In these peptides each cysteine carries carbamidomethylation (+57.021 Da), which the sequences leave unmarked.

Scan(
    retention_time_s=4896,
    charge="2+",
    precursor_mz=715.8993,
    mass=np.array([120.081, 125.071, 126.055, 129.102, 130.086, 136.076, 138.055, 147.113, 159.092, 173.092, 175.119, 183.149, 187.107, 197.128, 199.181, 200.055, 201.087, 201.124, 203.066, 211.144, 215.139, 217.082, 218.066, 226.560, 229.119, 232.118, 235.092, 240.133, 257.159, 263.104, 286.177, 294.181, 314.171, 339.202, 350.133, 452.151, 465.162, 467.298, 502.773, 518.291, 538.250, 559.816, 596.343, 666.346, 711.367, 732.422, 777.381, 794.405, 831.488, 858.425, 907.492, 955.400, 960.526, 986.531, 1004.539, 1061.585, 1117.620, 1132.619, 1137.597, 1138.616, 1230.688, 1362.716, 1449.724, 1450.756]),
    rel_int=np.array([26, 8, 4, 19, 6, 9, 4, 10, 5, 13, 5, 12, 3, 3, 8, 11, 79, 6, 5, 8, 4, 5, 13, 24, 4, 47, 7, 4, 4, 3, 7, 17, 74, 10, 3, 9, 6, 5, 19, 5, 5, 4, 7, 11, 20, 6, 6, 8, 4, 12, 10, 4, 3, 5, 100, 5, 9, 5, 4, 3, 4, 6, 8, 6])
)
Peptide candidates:
1) AELLPLQKEDFK - firm
Calculated mass: 1429.7817 Da
Mass error: +1.7 ppm
Share of listed intensity explained: 64%
Cleavages seen: 9 of 11
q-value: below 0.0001
Source protein: Pyruvate, phosphate dikinase (Ferpe_0884, H9UBV4)
Position in protein: 598-609
Organism: Fervidobacterium pennivorans
Cleavage: one end was not made by the enzyme
Marked peaks: 1004.539 [y8], 201.087 [b2], 314.171 [b3], 120.081 [F immonium], 711.367 [internal PLQKED], 502.773 [y8++], 129.102 [y1-H2O], 294.181 [y2], 173.092 [a2], 183.149 [internal LP-CO], 666.346 [y5], 339.202 [internal PLQ], 907.492 [y7], 147.113 [y1], 1117.620 [y9], 794.405 [y6], 211.144 [internal LP], 286.177 [a3], 596.343 [internal PLQKE], 130.086 [y1-NH3], 777.381 [y6-NH3], 538.250 [y4], 467.298 [internal PLQK], 986.531 [y8-H2O], 257.159 [internal QK], 263.104 [internal DF]

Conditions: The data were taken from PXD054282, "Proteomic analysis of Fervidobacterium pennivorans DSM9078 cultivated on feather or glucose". Sampled organism(s): Fervidobacterium pennivorans DSM 9078. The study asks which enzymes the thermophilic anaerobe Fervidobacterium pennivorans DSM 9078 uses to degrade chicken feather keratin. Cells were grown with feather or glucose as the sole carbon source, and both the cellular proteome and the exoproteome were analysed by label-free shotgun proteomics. Proteolytic enzyme: trypsin. The experiment used Orbitrap Exploris 480 as its mass spectrometer.